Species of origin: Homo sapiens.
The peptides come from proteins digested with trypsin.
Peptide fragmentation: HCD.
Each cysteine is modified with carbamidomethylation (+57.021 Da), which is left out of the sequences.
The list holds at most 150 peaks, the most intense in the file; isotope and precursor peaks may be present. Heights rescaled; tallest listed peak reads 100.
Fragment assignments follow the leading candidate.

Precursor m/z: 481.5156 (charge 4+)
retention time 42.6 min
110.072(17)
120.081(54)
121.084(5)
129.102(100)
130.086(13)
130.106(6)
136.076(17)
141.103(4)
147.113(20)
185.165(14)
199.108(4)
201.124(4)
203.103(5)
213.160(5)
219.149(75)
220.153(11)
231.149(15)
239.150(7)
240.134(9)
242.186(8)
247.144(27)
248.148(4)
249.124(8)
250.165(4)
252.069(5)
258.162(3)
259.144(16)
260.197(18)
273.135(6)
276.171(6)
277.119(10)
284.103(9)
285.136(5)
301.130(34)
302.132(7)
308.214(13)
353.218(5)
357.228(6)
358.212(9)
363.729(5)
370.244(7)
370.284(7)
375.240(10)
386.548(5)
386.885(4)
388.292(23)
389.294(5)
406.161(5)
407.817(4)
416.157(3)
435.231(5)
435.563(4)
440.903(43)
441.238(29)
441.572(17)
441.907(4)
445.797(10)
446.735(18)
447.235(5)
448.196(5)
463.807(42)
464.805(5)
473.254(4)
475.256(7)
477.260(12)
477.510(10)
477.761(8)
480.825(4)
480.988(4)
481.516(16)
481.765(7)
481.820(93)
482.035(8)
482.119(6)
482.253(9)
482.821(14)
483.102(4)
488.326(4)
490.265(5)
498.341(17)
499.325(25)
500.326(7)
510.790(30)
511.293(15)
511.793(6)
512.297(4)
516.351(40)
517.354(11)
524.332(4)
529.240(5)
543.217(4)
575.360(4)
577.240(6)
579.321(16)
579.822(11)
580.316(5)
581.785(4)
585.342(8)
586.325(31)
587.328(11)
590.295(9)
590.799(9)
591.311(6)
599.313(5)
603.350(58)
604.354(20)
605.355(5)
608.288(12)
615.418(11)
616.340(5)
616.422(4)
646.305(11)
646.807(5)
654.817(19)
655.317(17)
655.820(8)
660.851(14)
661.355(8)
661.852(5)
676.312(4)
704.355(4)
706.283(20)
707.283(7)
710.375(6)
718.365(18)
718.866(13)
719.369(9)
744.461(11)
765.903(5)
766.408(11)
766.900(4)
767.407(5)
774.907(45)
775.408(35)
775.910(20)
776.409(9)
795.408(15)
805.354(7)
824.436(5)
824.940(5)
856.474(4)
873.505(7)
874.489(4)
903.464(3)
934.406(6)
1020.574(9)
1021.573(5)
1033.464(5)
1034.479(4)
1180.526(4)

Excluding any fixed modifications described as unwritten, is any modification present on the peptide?
No, there is none to report.

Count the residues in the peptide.
It contains 15 residues.

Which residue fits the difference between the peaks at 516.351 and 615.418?
They sit 99.067 apart, and that matches valine (V) (residue mass 99.068).

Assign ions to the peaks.
147.113 y1 | 260.197 y2 | 388.292 y3 | 516.351 y4 | 615.418 y5 | 308.214 y5++ | 744.461 y6 | 873.505 y7 | 1020.574 y8 | 510.790 y8++ | 579.321 y9++ | 386.548 y9+++ | 660.851 y10++ | 440.903 y10+++ | 718.365 y11++ | 774.907 y12++ | 824.436 y13++ | 276.171 b2 | 375.240 b3 | 488.326 b4 | 603.350 b5 | 766.408 b6 | 590.295 b9++ | 654.817 b10++ | 704.355 b11++ | 129.102 y1-H2O | 130.086 y1-NH3 | 242.186 y2-H2O | 370.284 y3-H2O | 498.341 y4-H2O | 499.325 y4-NH3 | 250.165 y4-NH3++ | 363.729 y6-H2O++ | 856.474 y7-NH3 | 765.903 y12-H2O++ | 258.162 b2-H2O | 259.144 b2-NH3 | 357.228 b3-H2O | 358.212 b3-NH3 | 585.342 b5-H2O | 586.325 b5-NH3 | 581.785 b9-NH3++ | 646.305 b10-NH3++ | 575.360 a5 | 477.260 precursor-NH3++++ | 481.516 precursor++++ | 185.165 internal VL-CO | 213.160 internal VL | 219.149 internal FV-CO | 247.144 internal FV | 249.124 internal FE-CO | 273.135 internal YH-CO | 277.119 internal FE | 285.136 internal HF | 301.130 internal YH | 370.244 internal QKL | 406.161 internal FEE | 416.157 internal DYH | 448.196 internal YHF | 475.256 internal FVLD | 529.240 internal LDYH | 543.217 internal HFEE | 577.240 internal YHFE | 110.072 imm(H) | 120.081 imm(F) | 136.076 imm(Y) | 121.084 imm(F) isotope | 130.106 y1-H2O isotope | 220.153 internal FV-CO isotope | 248.148 internal FV isotope | 302.132 internal YH isotope | 386.885 y9+++ isotope | 389.294 y3 isotope | 441.238 y10+++ isotope | 441.572 y10+++ 2nd isotope | 441.907 y10+++ 3rd isotope | 477.510 precursor-NH3++++ isotope | 477.761 precursor-NH3++++ 2nd isotope | 481.765 precursor++++ isotope | 500.326 y4-NH3 isotope | 511.293 y8++ isotope | 511.793 y8++ 2nd isotope | 512.297 y8++ 3rd isotope | 517.354 y4 isotope | 579.822 y9++ isotope | 587.328 b5-NH3 isotope | 590.799 b9++ isotope | 604.354 b5 isotope | 605.355 b5 2nd isotope | 616.422 y5 isotope | 646.807 b10-NH3++ isotope | 655.317 b10++ isotope | 655.820 b10++ 2nd isotope | 661.355 y10++ isotope | 661.852 y10++ 2nd isotope | 718.866 y11++ isotope | 719.369 y11++ 2nd isotope | 767.407 b6 isotope | 775.408 y12++ isotope | 775.910 y12++ 2nd isotope | 776.409 y12++ 3rd isotope | 824.940 y13++ isotope | 1021.573 y8 isotope

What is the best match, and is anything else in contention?
KFVLDYHFEEVQKLK, probability 0.99

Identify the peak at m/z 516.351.
m/z 516.351 corresponds to y4, i.e. the last 4 residues (QKLK), charge 1+.

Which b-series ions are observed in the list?
b2, b3, b4, b5, b6, b9, b10 and b11.